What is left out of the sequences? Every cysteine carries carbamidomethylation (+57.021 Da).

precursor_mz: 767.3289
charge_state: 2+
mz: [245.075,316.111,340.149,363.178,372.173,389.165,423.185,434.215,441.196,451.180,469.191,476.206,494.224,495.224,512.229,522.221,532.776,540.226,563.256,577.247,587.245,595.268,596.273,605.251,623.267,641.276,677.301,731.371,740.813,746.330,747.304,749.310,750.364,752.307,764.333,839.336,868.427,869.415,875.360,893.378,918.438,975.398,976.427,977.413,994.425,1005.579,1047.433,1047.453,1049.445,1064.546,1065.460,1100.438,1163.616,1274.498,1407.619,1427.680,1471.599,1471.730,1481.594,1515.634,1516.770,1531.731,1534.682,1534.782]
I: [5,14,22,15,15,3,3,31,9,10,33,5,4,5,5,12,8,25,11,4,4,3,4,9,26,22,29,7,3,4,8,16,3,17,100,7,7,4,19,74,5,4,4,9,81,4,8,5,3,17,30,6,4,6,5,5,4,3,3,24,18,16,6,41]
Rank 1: ELD[-18.0106]EATESNEAMGR 35%; alternatively ELDE[-18.0106]ATESNEAMGR 30%; alternatively E[-18.0106]LDEATESNEAMGR 25%
Source protein: Myosin-11 (Myh11, O08638)
Measured neutral mass: 1532.643 Da
Marked peaks for the leading candidate: 764.333 -> y7 | 994.425 -> y9 | 893.378 -> y8 | 469.191 -> b4 | 434.215 -> y4 | 1065.460 -> y10 | 677.301 -> y6 | 623.267 -> b6-H2O | 540.226 -> b5 | 340.149 -> b3 | 641.276 -> b6 | 875.360 -> y8-H2O | 752.307 -> b7-H2O | 363.178 -> y3 | 522.221 -> b5-H2O | 563.256 -> y5 | 451.180 -> b4-H2O | 441.196 -> a4 | 747.304 -> y7-NH3 | 839.336 -> b8-H2O | 1100.438 -> b10 | 1274.498 -> y12-NH3 | 1047.453 -> y10-H2O | 512.229 -> a5 | 976.427 -> y9-H2O | 746.330 -> y7-H2O | 389.165 -> int. ATES

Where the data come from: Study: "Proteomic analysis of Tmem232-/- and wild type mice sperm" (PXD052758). The analysed material came from Mus musculus. Sample details: material: sperm from caudal epididymis; time: 8 weeks old; multiplexed genotypes: Tmem232 knockout and wild type. The digesting enzyme was trypsin. Data acquired on timsTOF Pro. Peaks come from MaxQuant's processed lists, in which most multiply charged fragments are given as 1+.